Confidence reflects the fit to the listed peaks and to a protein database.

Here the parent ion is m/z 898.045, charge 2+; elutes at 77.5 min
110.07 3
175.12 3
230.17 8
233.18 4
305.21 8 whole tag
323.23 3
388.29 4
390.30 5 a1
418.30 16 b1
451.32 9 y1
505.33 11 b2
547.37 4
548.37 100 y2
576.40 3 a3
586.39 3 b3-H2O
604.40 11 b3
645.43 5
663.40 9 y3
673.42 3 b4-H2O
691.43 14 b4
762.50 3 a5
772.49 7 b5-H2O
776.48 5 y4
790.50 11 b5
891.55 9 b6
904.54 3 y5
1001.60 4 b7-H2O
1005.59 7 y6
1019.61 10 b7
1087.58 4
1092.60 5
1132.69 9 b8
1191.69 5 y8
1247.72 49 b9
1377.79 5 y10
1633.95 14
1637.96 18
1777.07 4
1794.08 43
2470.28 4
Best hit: (+304.21)-LSVSVTQLDPK(+304.21)
Estimated confidence: 99%
Formula: C68[13C]14H141N15[15N]4O24
Theoretical neutral mass: 1794.0748 Da
Bonds covered: 10 of 10
Species: Rattus norvegicus
Residues the ladder does not order: none

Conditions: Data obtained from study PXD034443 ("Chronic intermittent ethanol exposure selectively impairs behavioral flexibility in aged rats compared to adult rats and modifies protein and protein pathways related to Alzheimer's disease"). The material is from Rattus norvegicus. Conditions of this sample: material: hippocampus; time: young adult (8 weeks old at start); tmt mix: ethanol gavage and water gavage rats; fraction: 11. Protease: trypsin. What were the spectra measured on? Q Exactive HF.